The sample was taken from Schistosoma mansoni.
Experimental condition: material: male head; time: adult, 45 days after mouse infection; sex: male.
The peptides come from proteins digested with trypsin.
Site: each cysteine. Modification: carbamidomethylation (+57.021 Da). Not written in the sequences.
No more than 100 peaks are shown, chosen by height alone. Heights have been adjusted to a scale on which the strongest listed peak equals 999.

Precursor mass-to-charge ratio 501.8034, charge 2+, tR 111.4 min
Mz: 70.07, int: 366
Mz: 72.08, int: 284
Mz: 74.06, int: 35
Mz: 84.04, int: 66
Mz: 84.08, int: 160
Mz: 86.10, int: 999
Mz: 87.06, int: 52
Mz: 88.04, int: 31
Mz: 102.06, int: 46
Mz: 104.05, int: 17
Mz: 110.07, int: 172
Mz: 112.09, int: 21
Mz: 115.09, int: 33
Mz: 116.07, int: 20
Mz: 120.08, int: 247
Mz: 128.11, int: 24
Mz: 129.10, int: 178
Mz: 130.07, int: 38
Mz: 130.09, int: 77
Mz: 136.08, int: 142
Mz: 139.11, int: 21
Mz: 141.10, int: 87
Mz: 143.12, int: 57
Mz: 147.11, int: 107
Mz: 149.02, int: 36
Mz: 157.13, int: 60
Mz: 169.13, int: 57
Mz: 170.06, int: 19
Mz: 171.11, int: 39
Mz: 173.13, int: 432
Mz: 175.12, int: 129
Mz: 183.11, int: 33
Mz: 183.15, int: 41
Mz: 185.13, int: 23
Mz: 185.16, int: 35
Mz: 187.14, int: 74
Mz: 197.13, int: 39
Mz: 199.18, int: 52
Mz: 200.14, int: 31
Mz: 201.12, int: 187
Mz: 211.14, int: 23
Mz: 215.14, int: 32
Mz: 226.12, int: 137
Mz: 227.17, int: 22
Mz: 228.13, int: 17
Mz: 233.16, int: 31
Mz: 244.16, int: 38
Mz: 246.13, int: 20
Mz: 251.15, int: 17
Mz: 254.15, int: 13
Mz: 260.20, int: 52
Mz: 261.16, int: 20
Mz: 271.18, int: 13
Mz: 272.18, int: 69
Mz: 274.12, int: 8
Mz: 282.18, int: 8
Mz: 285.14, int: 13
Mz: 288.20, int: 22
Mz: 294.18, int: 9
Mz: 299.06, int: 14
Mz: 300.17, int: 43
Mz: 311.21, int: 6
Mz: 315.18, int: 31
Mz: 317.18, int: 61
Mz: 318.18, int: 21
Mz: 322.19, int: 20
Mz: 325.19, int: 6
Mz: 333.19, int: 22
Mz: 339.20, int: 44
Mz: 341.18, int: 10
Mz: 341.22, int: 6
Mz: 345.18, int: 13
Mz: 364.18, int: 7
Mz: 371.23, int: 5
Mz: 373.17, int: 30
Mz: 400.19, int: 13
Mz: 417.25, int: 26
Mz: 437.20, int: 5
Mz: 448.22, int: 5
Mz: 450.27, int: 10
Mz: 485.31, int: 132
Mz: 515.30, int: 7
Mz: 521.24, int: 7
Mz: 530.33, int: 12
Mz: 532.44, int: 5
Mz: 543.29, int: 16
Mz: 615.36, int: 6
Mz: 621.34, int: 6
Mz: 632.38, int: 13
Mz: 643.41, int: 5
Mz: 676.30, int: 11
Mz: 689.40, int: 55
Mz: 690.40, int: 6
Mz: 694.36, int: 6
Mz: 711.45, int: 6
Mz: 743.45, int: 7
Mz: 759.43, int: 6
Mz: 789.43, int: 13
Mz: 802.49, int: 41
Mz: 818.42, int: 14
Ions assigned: 147.11 -> y(1) +K, 260.20 -> y(2) +I, 485.31 -> y(4) +PQ, 632.38 -> y(5) +F, 689.40 -> y(6) +G, 802.49 -> y(7) +L, 201.12 -> b(2) +SI, 371.23 -> b(4) +LG, 129.10 -> y(1)-H2O, 130.09 -> y(1)-NH3, 183.11 -> b(2)-H2O, 173.13 -> a(2), 143.12 -> internal LG-CO, 171.11 -> internal LG, 199.18 -> internal IL-CO, 226.12 -> internal PQ, 227.17 -> internal IL, 318.18 -> internal LGF, 339.20 -> internal PQI, 70.07 -> P immonium, 84.04 -> Q-NH3 immonium, 84.08 -> K-NH3 immonium, 86.10 -> L/I immonium, 120.08 -> F immonium, 690.40 -> y(6) 13C
Sequence: SILGFPQIK
Confidence: 99%
Other possibilities: none in contention
Modified residues: none
Chemical formula: C48H79N11O12
Monoisotopic mass: 1001.5910 Da
Error: +1.3 ppm
Backbone bonds with an ion: 6 of 8
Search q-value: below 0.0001
Protein's organism: Schistosoma mansoni
Order not fixed by the main ion series: S1-I2, P6-Q7